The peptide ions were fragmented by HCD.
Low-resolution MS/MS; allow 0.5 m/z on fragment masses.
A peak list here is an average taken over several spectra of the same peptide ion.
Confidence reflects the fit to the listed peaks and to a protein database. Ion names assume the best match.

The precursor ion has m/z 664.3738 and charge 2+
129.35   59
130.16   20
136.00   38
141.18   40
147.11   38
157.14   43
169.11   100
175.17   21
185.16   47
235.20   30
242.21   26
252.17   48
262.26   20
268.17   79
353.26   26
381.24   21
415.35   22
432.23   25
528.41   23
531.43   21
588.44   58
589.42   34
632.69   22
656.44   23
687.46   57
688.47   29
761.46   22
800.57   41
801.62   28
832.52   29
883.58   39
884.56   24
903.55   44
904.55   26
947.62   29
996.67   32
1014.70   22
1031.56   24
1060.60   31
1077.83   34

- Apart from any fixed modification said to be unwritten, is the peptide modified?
  Yes, oxidation on M5.

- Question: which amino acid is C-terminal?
  Lysine, symbol K.

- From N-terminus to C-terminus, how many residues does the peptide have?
  Its length is 14 residues.

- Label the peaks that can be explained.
  141.18 [a2], 147.11 [y1], 169.11 [b2], 268.17 [b3], 353.26 [a4], 381.24 [b4], 432.23 [y5], 528.41 [b5], 531.43 [y6], 588.44 [y7], 687.46 [y8], 688.47 [y8 13C], 800.57 [y9], 801.62 [y9 13C], 947.62 [y10], 1060.60 [y11]

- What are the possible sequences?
  PAVIM(ox)IVGVNGGGK
Posterior probability: 0.99

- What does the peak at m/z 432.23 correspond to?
  Ion y5 is the peak at m/z 432.23: the last 5 residues (NGGGK), charge 1+.

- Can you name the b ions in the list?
  b2, b3, b4 and b5.

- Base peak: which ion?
  The annotation at m/z 169.11 is b2, which stands for the first 2 residues (PA), charge 1+.